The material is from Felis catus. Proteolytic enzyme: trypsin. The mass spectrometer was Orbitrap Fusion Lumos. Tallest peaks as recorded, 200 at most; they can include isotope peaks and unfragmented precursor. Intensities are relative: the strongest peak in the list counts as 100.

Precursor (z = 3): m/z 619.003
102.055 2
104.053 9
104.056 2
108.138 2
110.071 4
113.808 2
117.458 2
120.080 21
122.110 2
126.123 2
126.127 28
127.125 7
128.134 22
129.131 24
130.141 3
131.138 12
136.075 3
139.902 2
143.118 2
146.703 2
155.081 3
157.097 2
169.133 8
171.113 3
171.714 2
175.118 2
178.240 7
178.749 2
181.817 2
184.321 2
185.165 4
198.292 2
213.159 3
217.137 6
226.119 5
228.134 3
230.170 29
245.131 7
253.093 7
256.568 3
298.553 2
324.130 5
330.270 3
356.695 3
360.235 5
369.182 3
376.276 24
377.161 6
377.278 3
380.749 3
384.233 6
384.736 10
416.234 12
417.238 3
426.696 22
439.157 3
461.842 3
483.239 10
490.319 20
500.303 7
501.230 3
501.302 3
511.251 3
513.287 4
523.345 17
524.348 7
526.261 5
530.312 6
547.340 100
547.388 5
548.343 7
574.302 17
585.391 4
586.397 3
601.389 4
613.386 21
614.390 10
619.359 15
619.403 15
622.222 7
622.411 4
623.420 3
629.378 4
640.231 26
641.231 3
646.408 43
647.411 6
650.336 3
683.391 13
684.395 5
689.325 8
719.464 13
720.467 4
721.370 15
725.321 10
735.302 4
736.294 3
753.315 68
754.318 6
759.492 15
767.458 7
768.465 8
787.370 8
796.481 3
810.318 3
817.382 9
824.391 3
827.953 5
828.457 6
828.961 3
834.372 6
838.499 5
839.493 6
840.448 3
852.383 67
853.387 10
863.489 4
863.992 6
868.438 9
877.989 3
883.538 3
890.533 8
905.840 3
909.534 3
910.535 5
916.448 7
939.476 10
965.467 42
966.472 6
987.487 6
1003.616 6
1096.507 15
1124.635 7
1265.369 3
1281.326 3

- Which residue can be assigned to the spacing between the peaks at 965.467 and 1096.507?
  Taking the difference yields 131.040, in agreement with methionine (M), residue mass 131.040.

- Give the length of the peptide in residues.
  Residues: 15.

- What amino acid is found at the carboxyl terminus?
  Lysine, symbol K.

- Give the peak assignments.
  376.276 → y1
490.319 → y2
547.340 → y3
646.408 → y4
759.492 → y5
890.533 → y6
1003.616 → y7
253.093 → b2
324.130 → b3
439.157 → b4
640.231 → b6
753.315 → b7
377.161 → b7^2
852.383 → b8
426.696 → b8^2
965.467 → b9
483.239 → b9^2
1096.507 → b10
530.312 → y3-NH3
629.378 → y4-NH3
622.222 → b6-H2O
735.302 → b7-H2O
736.294 → b7-NH3
834.372 → b8-H2O
725.321 → a7
824.391 → a8
157.097 → internal VG
185.165 → internal IV-CO
213.159 → internal IV
217.137 → internal IM-CO
228.134 → internal NI
245.131 → internal IM
104.053 → immonium M
110.071 → immonium H
230.170 → intact tag
126.123 → reporter ion
126.127 → reporter ion
127.125 → reporter ion
128.134 → reporter ion
129.131 → reporter ion
130.141 → reporter ion
131.138 → reporter ion
377.278 → y1 13C
548.343 → y3 13C
641.231 → b6 13C
647.411 → y4 13C
754.318 → b7 13C
853.387 → b8 13C
966.472 → b9 13C

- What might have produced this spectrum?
  - DHADSNIVIMLVGNK(+229.16) (confidence 0.99)

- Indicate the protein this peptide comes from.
  RAB11B, member RAS oncogene family (A0ABI7ZMD3), residues 143 to 157; number of other genes with the same peptide: 2.